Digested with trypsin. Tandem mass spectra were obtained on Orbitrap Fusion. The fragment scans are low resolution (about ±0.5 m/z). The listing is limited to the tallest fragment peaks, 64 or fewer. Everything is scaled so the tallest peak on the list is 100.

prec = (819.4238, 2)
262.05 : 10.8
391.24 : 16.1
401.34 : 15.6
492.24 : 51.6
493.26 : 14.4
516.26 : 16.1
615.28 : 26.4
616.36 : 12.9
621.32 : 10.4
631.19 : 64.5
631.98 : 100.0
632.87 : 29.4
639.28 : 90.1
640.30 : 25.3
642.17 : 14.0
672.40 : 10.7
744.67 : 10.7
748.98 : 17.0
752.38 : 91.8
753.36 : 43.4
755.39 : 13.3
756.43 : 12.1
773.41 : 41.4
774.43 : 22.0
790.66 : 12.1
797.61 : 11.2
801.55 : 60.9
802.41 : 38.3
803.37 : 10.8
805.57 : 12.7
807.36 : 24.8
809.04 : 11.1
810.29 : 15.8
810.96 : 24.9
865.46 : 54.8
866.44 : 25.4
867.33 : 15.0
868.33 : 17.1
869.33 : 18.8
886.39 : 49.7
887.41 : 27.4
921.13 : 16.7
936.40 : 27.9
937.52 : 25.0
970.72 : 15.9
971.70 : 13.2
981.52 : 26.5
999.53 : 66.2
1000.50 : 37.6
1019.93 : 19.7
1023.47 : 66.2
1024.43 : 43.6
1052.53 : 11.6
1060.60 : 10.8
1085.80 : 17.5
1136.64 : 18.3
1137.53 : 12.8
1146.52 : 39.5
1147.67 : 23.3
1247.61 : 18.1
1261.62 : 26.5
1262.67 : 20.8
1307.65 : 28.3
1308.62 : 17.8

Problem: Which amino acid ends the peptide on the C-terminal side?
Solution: Arginine, written R.

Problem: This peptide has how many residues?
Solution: Its length is 15 residues.

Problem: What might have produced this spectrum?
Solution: GVSEEISAILFTESR (99%)

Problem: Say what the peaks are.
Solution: 262.05 (y2); 391.24 (y3); 492.24 (y4); 493.26 (y4 isotope); 615.28 (b6); 616.36 (b6 isotope); 621.32 (y5-H2O); 639.28 (y5); 640.30 (y5 isotope); 752.38 (y6); 753.36 (y6 isotope); 755.39 (b8-H2O); 773.41 (b8); 774.43 (b8 isotope); 810.29 (prec-H2O++); 865.46 (y7); 866.44 (y7 isotope); 868.33 (b9-H2O); 886.39 (b9); 887.41 (b9 isotope); 936.40 (y8); 981.52 (b10-H2O); 999.53 (b10); 1000.50 (b10 isotope); 1023.47 (y9); 1024.43 (y9 isotope); 1136.64 (y10); 1137.53 (y10 isotope); 1146.52 (b11); 1147.67 (b11 isotope); 1247.61 (b12)

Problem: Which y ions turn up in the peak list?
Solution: y2, y3, y4, y5, y6, y7, y8, y9 and y10.

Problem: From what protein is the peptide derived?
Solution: protein-disulfide reductase (KP509_32G016200, A0A8T2QR32), residues 2 to 16.

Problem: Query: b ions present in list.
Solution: b6, b8, b9, b10, b11 and b12.

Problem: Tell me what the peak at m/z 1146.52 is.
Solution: m/z 1146.52, ion b11, the first 11 residues (GVSEEISAILF), charge 1+.